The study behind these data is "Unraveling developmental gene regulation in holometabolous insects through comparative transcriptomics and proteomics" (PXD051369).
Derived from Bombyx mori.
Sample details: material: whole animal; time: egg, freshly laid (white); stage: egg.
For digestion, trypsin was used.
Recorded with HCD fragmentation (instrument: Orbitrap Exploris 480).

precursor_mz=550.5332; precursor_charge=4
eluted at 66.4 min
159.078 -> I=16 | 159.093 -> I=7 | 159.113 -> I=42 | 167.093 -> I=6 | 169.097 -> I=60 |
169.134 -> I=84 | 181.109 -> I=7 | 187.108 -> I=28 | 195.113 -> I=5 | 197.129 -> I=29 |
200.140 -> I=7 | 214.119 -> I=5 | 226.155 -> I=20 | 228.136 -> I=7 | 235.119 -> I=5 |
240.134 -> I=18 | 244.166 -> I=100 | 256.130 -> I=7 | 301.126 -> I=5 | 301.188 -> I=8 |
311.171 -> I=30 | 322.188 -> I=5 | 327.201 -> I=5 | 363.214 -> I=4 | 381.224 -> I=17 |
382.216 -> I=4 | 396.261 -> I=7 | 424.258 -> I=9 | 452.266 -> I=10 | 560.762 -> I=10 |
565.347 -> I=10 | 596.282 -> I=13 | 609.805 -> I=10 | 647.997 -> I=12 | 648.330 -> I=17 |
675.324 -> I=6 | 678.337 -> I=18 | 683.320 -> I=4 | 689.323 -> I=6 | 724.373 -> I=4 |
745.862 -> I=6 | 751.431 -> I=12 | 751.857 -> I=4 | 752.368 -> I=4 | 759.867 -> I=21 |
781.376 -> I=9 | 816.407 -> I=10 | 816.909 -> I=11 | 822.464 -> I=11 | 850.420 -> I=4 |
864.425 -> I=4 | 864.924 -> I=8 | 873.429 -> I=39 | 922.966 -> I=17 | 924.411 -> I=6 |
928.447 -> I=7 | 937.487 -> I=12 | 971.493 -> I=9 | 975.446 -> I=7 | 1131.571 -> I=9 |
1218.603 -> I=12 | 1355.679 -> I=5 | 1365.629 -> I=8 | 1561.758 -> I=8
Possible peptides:
1) VSAPVNLYHSH[Carbamidomethyl]DAWLAHPK | 90%
Molecular formula: C101H147N29O27
Intensity explained: 83%
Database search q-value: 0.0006
Species: Bombyx mori
Fragment ions:
mz,ion
159.078,SA internal
159.093,imm(W)
159.113,a2
169.097,b2-18
169.134,PV-28 internal
187.108,b2
197.129,PV internal
200.140,NL-28 internal
214.119,VN internal
226.155,y2-18
228.136,NL internal
235.119,HP internal
240.134,b3-18
244.166,y2
256.130,SAP internal
311.171,PVN internal
322.188,LAH internal
327.201,VNL internal
363.214,y3-18
381.224,y3
424.258,PVNL internal
452.266,y4
565.347,y5
609.805,y10^2
647.997,y16^3
648.330,y16^3 13C
678.337,y11^2
751.431,y6
759.867,y12^2
816.407,y13^2
816.909,y13^2 13C
822.464,y7
864.425,y14-18^2
864.924,y14-17^2
873.429,y14^2
922.966,y15^2
937.487,y8
971.493,y16^2
1131.571,y9
1218.603,y10